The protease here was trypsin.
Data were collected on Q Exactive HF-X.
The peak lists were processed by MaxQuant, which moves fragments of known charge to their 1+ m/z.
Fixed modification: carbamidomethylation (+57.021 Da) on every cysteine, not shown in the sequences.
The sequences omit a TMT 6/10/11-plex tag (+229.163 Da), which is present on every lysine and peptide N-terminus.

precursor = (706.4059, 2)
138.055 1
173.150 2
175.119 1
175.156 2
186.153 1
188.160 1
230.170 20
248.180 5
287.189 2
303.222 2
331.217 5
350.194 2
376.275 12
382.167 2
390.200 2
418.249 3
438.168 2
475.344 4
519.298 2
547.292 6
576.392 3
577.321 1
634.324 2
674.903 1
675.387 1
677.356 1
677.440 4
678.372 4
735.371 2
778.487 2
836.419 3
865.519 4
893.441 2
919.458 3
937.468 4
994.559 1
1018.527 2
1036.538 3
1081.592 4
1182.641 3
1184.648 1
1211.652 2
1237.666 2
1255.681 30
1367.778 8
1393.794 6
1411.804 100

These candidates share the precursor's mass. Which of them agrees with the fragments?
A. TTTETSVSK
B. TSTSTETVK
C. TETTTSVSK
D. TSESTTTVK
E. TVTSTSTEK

Choose D, TSESTTTVK. Tally of matched b and y ions: 4 for A, 11 for B, 4 for C, 16 for D and 4 for E.

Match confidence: confident, 99%
Peak annotations:
230.170	intact tag
303.222	a1
331.217	b1
376.275	y1
418.249	b2
475.344	y2
519.298	a3
547.292	b3
576.392	y3
634.324	b4
677.440	y4
735.371	b5
778.487	y5
836.419	b6
865.519	y6
919.458	b7-H2O
937.468	b7
994.559	y7
1018.527	b8-H2O
1036.538	b8
1081.592	y8
1411.804	parent